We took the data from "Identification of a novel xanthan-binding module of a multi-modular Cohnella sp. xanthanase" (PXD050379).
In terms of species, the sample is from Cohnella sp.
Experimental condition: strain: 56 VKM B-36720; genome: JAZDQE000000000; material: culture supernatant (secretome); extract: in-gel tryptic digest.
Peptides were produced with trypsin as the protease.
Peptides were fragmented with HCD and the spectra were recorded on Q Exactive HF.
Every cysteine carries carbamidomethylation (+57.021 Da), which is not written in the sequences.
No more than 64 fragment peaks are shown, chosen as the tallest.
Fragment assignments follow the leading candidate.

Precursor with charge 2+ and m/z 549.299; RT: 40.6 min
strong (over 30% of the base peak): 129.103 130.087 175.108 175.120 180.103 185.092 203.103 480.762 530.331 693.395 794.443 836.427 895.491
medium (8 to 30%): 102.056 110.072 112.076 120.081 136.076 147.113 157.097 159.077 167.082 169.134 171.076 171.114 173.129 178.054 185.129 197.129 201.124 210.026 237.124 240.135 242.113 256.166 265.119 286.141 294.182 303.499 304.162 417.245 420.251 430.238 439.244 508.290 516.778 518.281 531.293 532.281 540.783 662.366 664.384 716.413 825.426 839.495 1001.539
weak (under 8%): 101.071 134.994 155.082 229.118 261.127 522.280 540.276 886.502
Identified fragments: 102.06 imm E, 136.08 imm Y, 175.11 a2, 175.12 y1, 185.09 b2-H2O, 203.10 b2, 237.12 int(TY-CO), 265.12 int(TY), 286.14 b3-H2O, 304.16 y2, 417.25 y3, 439.24 y7-H2O++, 530.33 y4, 540.78 prec-NH3++, 693.40 y5, 895.49 y7
Peptide call: TTTTYLIER
P(correct): 99%
Mods: none
Cleavages seen: 6 of 8
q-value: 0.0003
Observed mass: 1096.583 Da
Order taken from the database: none